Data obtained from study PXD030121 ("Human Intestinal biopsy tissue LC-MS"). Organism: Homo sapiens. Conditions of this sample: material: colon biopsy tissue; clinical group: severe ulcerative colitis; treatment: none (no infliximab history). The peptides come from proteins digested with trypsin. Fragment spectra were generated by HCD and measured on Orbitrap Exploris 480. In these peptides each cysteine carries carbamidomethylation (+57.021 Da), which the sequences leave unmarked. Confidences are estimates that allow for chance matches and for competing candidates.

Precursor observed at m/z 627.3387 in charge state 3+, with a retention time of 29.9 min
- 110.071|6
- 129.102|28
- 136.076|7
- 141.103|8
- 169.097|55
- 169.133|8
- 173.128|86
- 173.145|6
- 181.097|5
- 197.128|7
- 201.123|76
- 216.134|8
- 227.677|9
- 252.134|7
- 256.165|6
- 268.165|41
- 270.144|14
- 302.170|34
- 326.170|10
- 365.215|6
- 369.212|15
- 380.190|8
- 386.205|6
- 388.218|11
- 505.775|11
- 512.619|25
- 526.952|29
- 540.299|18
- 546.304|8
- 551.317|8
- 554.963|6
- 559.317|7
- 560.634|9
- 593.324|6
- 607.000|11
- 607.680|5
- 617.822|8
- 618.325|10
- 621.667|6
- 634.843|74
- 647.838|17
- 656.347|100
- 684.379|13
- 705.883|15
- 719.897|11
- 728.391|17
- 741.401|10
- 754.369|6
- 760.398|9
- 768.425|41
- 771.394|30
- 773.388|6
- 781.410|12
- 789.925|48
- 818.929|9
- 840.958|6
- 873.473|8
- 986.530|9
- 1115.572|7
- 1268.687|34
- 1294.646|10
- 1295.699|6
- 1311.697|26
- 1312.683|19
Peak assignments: 656.347 y12^2, 173.128 a2, 201.123 b2, 169.097 internal PA, 789.925 y15^2, 268.165 internal PAV, 302.170 b3, 771.394 y7, 526.952 y15^3, 129.102 y1-H2O, 1311.697 y12, 647.838 y12-NH3^2, 705.883 y13^2, 369.212 internal TPAV, 270.144 internal TPA, 781.410 y15-NH3^2, 388.218 y4, 1294.646 y12-NH3, 326.170 internal PVE, 741.401 y14^2, 560.634 y16^3, 986.530 y9, 551.317 b6-H2O, 141.103 internal PA-CO, 546.304 b11-H2O^2, 216.134 internal SK, 169.133 internal VP-CO, 559.317 y5, 1115.572 y10, 197.128 internal VP, 252.134 internal TPA-H2O, 621.667 parent-NH3^3, 754.369 y7-NH3, 386.205 y7^2, 593.324 internal PAVPVE, 365.215 internal PAVP
Interpretation: SLTPAVPVESKPDK(+43.01)PSGK (prob. 0.90)
PTMs: carbamylation on K14 | Formula: C82H138N22O28 | Calculated monoisotopic mass: 1879.0051 Da | Error: -5.8 ppm | Matched intensity: 67% | Organism: Homo sapiens | Stretches of unproven order: S1-L2, P7-V8, S10-K11, P12-D13, P15-K18